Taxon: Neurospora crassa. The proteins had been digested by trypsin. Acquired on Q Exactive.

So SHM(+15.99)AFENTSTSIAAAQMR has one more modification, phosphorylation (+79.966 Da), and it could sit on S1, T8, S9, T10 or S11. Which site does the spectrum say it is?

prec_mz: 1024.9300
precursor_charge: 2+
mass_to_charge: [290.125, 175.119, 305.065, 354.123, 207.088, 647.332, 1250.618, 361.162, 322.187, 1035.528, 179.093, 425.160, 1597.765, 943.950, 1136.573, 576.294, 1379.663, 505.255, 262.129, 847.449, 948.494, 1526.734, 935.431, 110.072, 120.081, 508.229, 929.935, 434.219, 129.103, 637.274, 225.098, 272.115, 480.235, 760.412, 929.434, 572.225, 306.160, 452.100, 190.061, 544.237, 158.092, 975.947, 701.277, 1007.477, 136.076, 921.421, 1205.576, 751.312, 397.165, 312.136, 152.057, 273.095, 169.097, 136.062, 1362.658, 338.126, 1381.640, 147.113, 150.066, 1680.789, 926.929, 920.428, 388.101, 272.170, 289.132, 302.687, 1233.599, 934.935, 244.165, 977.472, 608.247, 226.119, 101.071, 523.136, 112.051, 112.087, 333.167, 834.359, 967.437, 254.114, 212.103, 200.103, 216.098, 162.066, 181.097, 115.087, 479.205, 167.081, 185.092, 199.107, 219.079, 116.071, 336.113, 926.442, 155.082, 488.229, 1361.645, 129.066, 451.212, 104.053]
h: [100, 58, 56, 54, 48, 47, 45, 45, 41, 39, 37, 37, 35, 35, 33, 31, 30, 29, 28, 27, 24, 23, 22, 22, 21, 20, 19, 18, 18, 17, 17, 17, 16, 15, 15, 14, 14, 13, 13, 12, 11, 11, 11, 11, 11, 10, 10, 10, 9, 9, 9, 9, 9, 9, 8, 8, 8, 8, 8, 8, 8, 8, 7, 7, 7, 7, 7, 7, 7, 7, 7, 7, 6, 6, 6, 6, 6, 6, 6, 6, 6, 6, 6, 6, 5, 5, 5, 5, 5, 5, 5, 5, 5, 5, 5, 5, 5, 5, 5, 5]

The site is S1: S(+79.97)HM(+15.99)AFENTSTSIAAAQMR. b2 at 305.065, y12 at 1250.618 and y15 at 1597.765 can be matched with the modification on S1, but not with it on T8. Ion(s) b2 at 305.065, y10 at 1035.528 and y12 at 1250.618: match for S1, no match for S9. S1 accounts for b2 at 305.065, y10 at 1035.528 and y12 at 1250.618, which T10 cannot do.

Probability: 0.99
Assignments:
175.119 → y1 +R
306.160 → y2 +M
434.219 → y3 +Q
505.255 → y4 +A
576.294 → y5 +A
647.332 → y6 +A
760.412 → y7 +I
847.449 → y8 +S
948.494 → y9 +T
1035.528 → y10 +S
1136.573 → y11 +T
1250.618 → y12 +N
1379.663 → y13 +E
1526.734 → y14 +F
1597.765 → y15 +A
305.065 → b2 +S(+79.97)H
452.100 → b3 +M(+15.99)
523.136 → b4 +A
158.092 → y1-NH3
289.132 → y2-NH3
488.229 → y4-NH3
1233.599 → y12-NH3
1361.645 → y13-H2O
207.088 → b2-H3PO4
354.123 → b3-H3PO4
388.101 → b3-CH4SO
425.160 → b4-H3PO4
572.225 → b5-H3PO4
701.277 → b6-H3PO4
975.947 → parent-H3PO4++
200.103 → int. AQ
216.098 → int. NT
219.079 → int. M(+15.99)A
101.071 → Q immonium
104.053 → M immonium
110.072 → H immonium
112.087 → R-NH3 immonium
120.081 → F immonium